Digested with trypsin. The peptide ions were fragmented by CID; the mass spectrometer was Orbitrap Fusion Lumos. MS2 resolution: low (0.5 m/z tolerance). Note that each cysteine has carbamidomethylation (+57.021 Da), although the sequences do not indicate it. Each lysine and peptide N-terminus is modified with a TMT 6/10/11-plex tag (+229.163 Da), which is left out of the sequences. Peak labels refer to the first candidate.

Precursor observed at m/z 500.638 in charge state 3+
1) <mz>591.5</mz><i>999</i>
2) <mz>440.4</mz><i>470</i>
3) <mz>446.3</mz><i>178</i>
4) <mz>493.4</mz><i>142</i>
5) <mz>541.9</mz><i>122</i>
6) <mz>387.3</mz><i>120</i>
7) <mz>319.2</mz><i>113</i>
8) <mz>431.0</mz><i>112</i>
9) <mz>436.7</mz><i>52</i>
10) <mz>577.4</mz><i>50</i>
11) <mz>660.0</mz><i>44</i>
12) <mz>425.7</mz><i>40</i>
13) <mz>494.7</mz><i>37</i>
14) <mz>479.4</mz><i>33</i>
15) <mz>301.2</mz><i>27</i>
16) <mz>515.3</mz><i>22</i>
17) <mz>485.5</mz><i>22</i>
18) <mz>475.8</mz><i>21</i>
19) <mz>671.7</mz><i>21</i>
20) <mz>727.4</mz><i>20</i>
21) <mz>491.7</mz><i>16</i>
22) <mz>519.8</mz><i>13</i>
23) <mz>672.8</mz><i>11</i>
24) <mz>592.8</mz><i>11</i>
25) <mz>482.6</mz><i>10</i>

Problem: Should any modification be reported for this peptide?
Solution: No, none to report.

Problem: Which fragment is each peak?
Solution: y2 = 319.2, y4 = 515.3, y6 = 727.4, b3²⁺ = 387.3, b4²⁺ = 436.7, b5²⁺ = 493.4, b6²⁺ = 541.9, b7²⁺ = 591.5, b8²⁺ = 660.0, b8³⁺ = 440.4, y2-H2O = 301.2, parent-H2O³⁺ = 494.7

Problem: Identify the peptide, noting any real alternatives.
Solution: KADVIPVHY
Confidence: 99%

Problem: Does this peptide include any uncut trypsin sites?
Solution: Yes, 1; the enzyme did not cut after K1.